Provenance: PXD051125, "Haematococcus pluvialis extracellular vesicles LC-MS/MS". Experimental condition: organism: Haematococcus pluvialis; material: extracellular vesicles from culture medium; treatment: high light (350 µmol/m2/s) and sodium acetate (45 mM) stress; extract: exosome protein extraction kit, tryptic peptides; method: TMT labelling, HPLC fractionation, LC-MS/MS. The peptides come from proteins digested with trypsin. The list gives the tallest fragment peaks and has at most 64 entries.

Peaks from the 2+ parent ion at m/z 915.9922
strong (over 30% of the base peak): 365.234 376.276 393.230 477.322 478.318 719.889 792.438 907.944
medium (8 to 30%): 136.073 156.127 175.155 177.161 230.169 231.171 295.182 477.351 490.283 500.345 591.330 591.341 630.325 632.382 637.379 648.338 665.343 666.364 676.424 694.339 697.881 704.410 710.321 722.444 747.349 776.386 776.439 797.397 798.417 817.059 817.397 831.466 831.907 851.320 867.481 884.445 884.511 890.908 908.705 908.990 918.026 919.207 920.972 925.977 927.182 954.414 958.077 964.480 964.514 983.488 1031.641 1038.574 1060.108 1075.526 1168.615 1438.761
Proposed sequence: [+229.1629]-YPTLYATEADTK[+229.1629] (prob. 99%)
Mass error: -6.5 ppm
Matched intensity: 35%
Observed mass: 1829.970 Da
Order not shown by the fragments: A6-T7, A9-D10
Peak assignments: {"136.07": "immonium Y", "230.17": "intact tag", "365.23": "a1", "376.28": "y1", "393.23": "b1", "477.32": "y2", "490.28": "b2", "591.33": "b3", "676.42": "a4", "704.41": "b4", "719.89": "y11(2+)", "792.44": "y5", "867.48": "b5", "964.51": "y7", "1168.62": "b8", "1438.76": "y11"}